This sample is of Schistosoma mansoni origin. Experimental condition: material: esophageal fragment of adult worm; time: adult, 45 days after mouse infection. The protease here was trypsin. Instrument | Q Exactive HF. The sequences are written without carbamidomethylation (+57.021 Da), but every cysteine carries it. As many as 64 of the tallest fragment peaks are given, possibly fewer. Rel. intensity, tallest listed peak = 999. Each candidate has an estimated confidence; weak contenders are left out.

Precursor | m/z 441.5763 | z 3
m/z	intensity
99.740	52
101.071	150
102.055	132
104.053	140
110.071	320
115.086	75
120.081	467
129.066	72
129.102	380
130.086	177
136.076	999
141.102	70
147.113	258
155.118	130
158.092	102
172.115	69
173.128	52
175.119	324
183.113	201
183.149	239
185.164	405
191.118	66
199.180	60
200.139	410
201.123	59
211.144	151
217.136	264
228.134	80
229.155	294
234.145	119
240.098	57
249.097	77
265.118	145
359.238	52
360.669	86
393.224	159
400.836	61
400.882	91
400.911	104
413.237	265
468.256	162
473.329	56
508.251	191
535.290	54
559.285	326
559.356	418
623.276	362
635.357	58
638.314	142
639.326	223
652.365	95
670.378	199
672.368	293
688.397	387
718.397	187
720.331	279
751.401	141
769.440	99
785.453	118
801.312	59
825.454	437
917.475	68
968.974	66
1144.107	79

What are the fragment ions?
175.119 (y1), 359.238 (y3), 559.356 (y5), 688.397 (y6), 825.454 (y7), 413.237 (y7++), 228.134 (b2), 158.092 (y1-NH3), 670.378 (y6-H2O), 468.256 (y8-H2O++), 200.139 (a2), 101.071 (imm. Q), 102.055 (imm. E), 110.071 (imm. H)

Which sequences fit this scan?
1. NLAAQHESLLAR (confidence 0.99)

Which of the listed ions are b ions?
b2.

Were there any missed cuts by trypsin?
Missed cleavages: none.

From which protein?
Sr-related ctd associated factor (A0A5K4E969), residues 218 to 229; it is shared, with other genes numbering 1.